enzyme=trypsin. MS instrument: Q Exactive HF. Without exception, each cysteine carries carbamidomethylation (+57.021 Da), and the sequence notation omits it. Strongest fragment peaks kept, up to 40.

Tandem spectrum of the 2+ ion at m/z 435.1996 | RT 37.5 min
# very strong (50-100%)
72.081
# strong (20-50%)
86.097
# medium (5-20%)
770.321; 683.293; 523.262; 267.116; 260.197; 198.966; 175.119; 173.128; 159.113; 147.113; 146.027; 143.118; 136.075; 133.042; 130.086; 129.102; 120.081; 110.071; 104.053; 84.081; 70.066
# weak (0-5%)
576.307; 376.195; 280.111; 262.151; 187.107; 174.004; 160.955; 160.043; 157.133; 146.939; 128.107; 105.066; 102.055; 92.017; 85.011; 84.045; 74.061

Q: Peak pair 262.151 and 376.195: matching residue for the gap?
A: The spacing of 114.044 matches asparagine (N), whose residue mass is 114.043.

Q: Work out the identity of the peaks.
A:
175.119,y1 +R
262.151,y2 +S
376.195,y3 +N
523.262,y4 +F
683.293,y5 +C
770.321,y6 +S
187.107,b2 +VS
159.113,a2
72.081,immonium V
120.081,immonium F
133.042,immonium C(cam)

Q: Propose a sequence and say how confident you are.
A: VSCFNSR
Estimated probability: 0.99
Other possibilities: n/a

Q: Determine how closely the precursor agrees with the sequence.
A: Computed m/z 435.2003, giving -1.7 ppm error.